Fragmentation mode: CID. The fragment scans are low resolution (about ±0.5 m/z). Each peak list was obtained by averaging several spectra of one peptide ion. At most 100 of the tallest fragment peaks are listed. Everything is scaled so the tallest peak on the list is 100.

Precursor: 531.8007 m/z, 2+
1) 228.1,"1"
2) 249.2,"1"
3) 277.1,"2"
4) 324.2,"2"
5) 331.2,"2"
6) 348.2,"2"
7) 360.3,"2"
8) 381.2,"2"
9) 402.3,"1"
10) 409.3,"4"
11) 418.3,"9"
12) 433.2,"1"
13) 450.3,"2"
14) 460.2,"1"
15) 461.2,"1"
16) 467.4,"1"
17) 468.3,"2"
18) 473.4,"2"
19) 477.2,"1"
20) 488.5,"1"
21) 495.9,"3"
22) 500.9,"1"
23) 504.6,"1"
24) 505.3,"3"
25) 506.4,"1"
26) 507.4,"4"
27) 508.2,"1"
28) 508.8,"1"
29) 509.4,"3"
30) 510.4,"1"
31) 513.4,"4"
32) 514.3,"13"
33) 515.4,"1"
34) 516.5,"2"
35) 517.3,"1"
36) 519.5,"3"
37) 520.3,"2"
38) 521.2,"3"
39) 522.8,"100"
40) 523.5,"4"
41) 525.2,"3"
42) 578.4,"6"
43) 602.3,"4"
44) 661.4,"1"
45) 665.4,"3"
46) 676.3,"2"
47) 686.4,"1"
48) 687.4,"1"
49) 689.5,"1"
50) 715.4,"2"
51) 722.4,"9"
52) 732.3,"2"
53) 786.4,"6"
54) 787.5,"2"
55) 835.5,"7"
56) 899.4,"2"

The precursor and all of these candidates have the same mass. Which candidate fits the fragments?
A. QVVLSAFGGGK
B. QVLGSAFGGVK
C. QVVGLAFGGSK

B, which is QVLGSAFGGVK.

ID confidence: almost certain, 99%
Peak assignments: y(4) 360.3 | y(5) 507.4 | y(6) 578.4 | y(7) 665.4 | y(8) 722.4 | y(9) 835.5 | y(9)(2+) 418.3 | b(5)-NH3 468.3 | p-H2O(2+) 522.8 | y(5) iso1 508.2